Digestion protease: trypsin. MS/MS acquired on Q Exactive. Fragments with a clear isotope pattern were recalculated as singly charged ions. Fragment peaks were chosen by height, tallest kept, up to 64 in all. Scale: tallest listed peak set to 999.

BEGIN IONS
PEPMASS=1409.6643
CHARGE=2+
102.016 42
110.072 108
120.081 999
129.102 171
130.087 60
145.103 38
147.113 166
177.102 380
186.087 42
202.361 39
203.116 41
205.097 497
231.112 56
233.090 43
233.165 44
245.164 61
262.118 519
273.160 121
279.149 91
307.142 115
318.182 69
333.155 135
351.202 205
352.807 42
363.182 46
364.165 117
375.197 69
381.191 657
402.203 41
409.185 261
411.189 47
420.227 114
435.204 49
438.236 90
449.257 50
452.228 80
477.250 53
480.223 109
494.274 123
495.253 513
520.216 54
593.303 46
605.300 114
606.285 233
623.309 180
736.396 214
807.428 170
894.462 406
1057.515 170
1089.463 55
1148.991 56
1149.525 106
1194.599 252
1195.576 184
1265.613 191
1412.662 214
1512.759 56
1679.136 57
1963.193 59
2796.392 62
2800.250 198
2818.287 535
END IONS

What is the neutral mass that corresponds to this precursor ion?
Multiplying (m/z − 1.00728) by 2 gives a neutral mass of 2817.314 Da.

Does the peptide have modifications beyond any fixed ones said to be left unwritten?
No, nothing to report.

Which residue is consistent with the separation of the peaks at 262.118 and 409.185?
Gap 147.067: phenylalanine (F), residue mass 147.068.

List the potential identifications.
GFGFIAQDNGGQDVFAHYSAIQGSGFK
Est. probability: 0.98

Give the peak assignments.
147.113 y1; 351.202 y3; 438.236 y4; 495.253 y5; 623.309 y6; 736.396 y7; 807.428 y8; 894.462 y9; 1057.515 y10; 1194.599 y11; 1265.613 y12; 1412.662 y13; 205.097 b2; 262.118 b3; 409.185 b4; 593.303 b6; 129.102 y1-H2O; 130.087 y1-NH3; 420.227 y4-H2O; 477.250 y5-H2O; 605.300 y6-H2O; 606.285 y6-NH3; 177.102 a2; 381.191 a4; 186.087 int(GQ); 318.182 int(GFI); 110.072 Imm-H; 120.081 Imm-F

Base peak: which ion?
The peak at m/z 120.081 is Imm-F: the immonium ion of phenylalanine.

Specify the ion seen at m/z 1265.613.
m/z 1265.613 corresponds to y12, i.e. the last 12 residues (AHYSAIQGSGFK), charge 1+.

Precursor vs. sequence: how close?
Compared with the calculated m/z (1409.6646), the error amounts to -0.2 ppm.

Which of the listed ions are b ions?
b2, b3, b4 and b6.